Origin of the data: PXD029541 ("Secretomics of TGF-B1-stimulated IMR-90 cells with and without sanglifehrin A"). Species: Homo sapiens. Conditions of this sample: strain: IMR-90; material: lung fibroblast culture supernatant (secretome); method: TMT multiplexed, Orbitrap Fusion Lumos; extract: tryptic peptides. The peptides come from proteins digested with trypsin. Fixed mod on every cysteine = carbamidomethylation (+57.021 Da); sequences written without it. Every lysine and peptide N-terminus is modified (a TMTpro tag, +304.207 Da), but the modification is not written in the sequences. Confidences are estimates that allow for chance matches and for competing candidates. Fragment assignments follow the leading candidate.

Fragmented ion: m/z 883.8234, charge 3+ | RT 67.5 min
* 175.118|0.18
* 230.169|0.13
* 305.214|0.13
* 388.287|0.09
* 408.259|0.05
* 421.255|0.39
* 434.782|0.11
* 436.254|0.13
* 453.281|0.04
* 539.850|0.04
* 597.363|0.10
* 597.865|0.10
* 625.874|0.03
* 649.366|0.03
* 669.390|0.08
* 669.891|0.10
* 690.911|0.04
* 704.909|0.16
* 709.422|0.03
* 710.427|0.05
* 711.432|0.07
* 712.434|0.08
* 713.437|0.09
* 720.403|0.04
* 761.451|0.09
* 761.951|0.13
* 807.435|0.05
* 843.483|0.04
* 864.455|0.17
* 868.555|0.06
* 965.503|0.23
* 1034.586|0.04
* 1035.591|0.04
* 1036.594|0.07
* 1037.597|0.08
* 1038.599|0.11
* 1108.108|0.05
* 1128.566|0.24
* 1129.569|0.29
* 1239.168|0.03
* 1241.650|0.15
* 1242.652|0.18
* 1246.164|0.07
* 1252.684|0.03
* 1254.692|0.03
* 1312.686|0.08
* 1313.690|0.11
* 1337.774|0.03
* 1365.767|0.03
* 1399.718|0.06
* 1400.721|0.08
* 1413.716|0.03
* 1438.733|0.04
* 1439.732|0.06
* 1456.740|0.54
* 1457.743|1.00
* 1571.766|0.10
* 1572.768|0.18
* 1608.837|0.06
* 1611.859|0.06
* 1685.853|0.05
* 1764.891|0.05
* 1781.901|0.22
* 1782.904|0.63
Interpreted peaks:
175.118: y1
421.255: y3
649.366: y5
720.403: y6
807.435: y7
864.455: y8
965.503: y9
1128.566: y10
1241.650: y11
1312.686: y12
1399.718: y13
1456.740: y14
1571.766: y15
1781.901: y17
436.254: b1
868.555: b2
434.782: b2 2+
539.850: b4 2+
597.363: b5 2+
625.874: b6 2+
1337.774: b7
669.390: b7 2+
704.909: b8 2+
761.451: b9 2+
1438.733: y14-H2O
1764.891: y17-NH3
408.259: a1
305.214: tag ion
597.865: b5 2+ M+1
669.891: b7 2+ M+1
761.951: b9 2+ M+1
1129.569: y10 M+1
1242.652: y11 M+1
1313.690: y12 M+1
1400.721: y13 M+1
1439.732: y14-H2O M+1
1572.768: y15 M+1
Top candidate: MKPLDGSALYTGSALDFVR
Estimated probability: 99%
Calculated mass: 2648.4493 Da; Precursor mass error: -0.4 ppm; Backbone bonds with an ion: 15 of 18; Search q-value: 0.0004; Protein match: Collagen alpha-3(VI) chain (COL6A3, P12111); Taxon: Homo sapiens; Neutral mass: 2648.448 Da; Residues the ladder does not order: P3-L4, L15-D16, F17-V18